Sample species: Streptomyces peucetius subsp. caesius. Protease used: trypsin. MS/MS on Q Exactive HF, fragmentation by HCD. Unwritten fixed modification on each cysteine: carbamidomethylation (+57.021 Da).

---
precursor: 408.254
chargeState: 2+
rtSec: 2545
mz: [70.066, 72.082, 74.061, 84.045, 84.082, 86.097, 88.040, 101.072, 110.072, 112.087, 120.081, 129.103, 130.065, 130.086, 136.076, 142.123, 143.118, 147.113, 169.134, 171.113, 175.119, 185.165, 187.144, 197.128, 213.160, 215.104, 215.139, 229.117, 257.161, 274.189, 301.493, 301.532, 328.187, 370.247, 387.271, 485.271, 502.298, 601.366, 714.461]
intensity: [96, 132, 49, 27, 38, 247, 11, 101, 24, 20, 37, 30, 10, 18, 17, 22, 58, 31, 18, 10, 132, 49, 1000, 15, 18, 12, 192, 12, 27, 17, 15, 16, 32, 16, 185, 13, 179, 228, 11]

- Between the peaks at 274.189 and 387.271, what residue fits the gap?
  The gap amounts to 113.082; the matching residue is leucine or isoleucine (L/I) at residue mass 113.084.

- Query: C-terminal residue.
  It is arginine (R).

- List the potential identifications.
  TLVDLVR (prob. 0.99)

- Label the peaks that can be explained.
  y1 +R	175.119
y2 +V	274.189
y3 +L	387.271
y4 +D	502.298
y5 +V	601.366
b2 +TL	215.139
y2-NH3	257.161
y3-NH3	370.247
y4-NH3	485.271
b2-H2O	197.128
a1	74.061
a2	187.144
LV-CO internal	185.165
LV internal	213.160
VD internal	215.104
DL internal	229.117
LVD internal	328.187
immonium V	72.082
immonium L/I	86.097
immonium D	88.040
immonium R-NH3	112.087

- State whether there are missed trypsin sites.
  It has none.

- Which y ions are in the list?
  y1, y2, y3, y4 and y5.